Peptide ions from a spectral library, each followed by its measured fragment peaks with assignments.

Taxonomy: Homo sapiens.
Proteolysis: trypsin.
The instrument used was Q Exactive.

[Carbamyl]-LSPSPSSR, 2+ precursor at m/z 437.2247
70.07 100 Imm-P
71.44 3
72.08 9
74.06 2
84.04 3
84.08 13
86.10 40 Imm-L/I
88.04 1
98.98 2
102.06 3
110.07 7
115.09 2
116.07 2
120.08 5
126.06 2
129.10 31 a1
130.09 9
136.08 4
143.12 2
147.11 10
157.10 23 b1
157.13 2
159.08 1
171.11 12
173.09 2
173.13 2
175.12 9 y1
183.15 3
185.09 8 int. SP
187.07 1
199.11 6
201.12 3
244.13 2 b2
253.17 2
257.12 2
258.13 2 y5-H2O 2+
260.20 6
267.14 2 y5 2+
316.11 6
322.19 2
343.10 2
349.18 1 y3
359.26 3
369.32 1
399.15 2
415.18 4
429.20 2 y4-NH3
446.23 31 y4
498.22 1
514.22 1
516.23 3 y5-NH3
533.27 9 y5
543.25 1
559.34 6
612.31 1 b6
613.28 3 y6-NH3
630.32 28 y6
661.39 2
674.37 11
717.35 4 y7
775.41 8
Probability correct: 0.90

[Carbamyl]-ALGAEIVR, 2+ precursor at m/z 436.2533
71.35 9
72.08 14 Imm-V
74.06 2
84.04 2 Imm-E-H2O
84.08 8
86.06 5
86.10 100 Imm-L/I
87.04 2
89.06 17
98.98 4
100.11 2
102.06 2 Imm-E
110.07 8
115.05 8 b1
115.09 5
120.08 25
129.10 10
130.09 6
133.09 7
136.08 10
139.12 17
141.10 1
143.08 2
143.12 2 int. LG-CO
145.06 1
147.11 8
156.08 2
157.13 11
163.09 1
170.06 1
171.11 2 int. LG
173.10 7
173.13 8
175.12 10 y1
185.13 4
185.16 1
187.14 2
191.08 4
197.13 4
199.18 4
200.14 2 a2
201.12 6
215.14 4
219.15 1
228.13 4 b2
231.11 1
242.15 1 int. LGA
260.20 3
285.16 3 b3
309.13 2
341.51 1
387.27 3 y3
427.72 2
447.53 1
501.25 2
516.31 3 y4
587.35 6 y5
592.58 2
614.33 2
644.37 38 y6
648.37 2
661.96 2
757.45 2 y7
809.16 2
Probability correct: 0.85

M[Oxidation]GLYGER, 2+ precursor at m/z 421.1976
69.07 3
70.07 35
71.55 5
72.08 15
74.06 24
84.04 7 Imm-E-H2O
84.08 23
86.10 100 Imm-L/I
102.06 6 Imm-E
110.07 16
111.09 19
112.09 5 Imm-R-NH3
113.07 4
115.09 5
116.07 3
120.08 14
127.09 4
129.10 23
130.09 10
136.08 24 Imm-Y
141.07 5 b2-CH4SO
143.12 9
147.11 12
152.07 2
155.08 4
171.11 5
175.12 23 y1
177.07 5 a2
183.15 5
191.05 6
195.11 5
197.13 2
205.06 10 b2
226.12 5
226.15 10
234.14 10
244.17 6
253.09 2
254.15 6 b3-CH4SO
259.11 48
287.11 6
318.15 9 b3
321.18 6
344.16 2 y3-NH3
361.18 15 y3
364.69 2
374.20 2
392.21 18
405.22 5
412.68 2 precursor-NH3 2+
431.26 2
439.84 2
440.26 6
507.22 3 y4-NH3
520.25 9
524.25 39 y4
527.32 3
584.25 3
630.32 6
631.28 5
637.33 2 y5
694.35 7 y6
704.33 17
777.38 16
Probability correct: 0.99

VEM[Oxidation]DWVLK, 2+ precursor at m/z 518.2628
56.05 3
70.07 8
71.23 4
72.08 100 Imm-V
74.06 6
84.04 3 Imm-E-H2O
84.08 13 Imm-K-NH3
86.06 23
86.10 38 Imm-L/I
98.06 6
102.06 9 Imm-E
109.10 7
110.07 3
112.08 4
120.08 14
126.09 4
129.10 17 y1-H2O
130.09 12 y1-NH3
136.08 15
138.09 2
147.11 18 y1
152.11 2
159.09 7 Imm-W
173.06 3
175.12 4
183.11 3
185.09 3
195.08 3
195.11 3
199.18 3
201.12 39 a2
229.12 14 b2
245.16 3
248.16 4
253.13 4
259.07 3
260.20 12 y2
263.07 3 int. M[Oxidation]D
274.12 3 int. DW-CO
286.15 3 int. WV
302.11 4 int. DW
359.26 7 y3
381.25 3
401.18 3 int. DWV
415.27 3
423.77 3
449.15 7 int. M[Oxidation]DW
458.27 5
460.24 6
466.30 5
500.32 5
532.19 4
545.34 6 y4
573.33 2
633.38 4
660.37 6 y5
675.43 6
718.43 4
743.41 6 y6-CH4SO
807.40 5 y6
872.45 4 y7-CH4SO
1016.51 7
1016.65 16
1034.51 17
Probability correct: 0.99